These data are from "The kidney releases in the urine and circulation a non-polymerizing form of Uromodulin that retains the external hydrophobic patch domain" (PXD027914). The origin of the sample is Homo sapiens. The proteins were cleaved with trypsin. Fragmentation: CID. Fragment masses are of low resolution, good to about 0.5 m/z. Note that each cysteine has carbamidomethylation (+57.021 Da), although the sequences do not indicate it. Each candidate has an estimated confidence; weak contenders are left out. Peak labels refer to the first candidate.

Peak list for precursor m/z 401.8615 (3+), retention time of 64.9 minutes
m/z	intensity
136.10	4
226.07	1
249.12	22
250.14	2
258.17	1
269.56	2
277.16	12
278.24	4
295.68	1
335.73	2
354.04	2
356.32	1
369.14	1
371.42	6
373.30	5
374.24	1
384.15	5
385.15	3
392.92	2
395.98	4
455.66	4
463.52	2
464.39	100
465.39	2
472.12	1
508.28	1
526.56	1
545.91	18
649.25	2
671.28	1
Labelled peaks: 136.10 -> imm. Y | 249.12 -> a2 | 277.16 -> b2 | 371.42 -> y6^2 | 395.98 -> p-H2O^3 | 464.39 -> y7^2 | 545.91 -> y8^2
Hits: {"LYWADWGHR": "very strong"}
PTMs: none
Theoretical neutral mass: 1202.5621 Da
Share of listed intensity explained: 78%
Bond coverage: 3 of 8
Organism: Homo sapiens
Observed mass: 1202.563 Da
Cleavage: one end was not made by the enzyme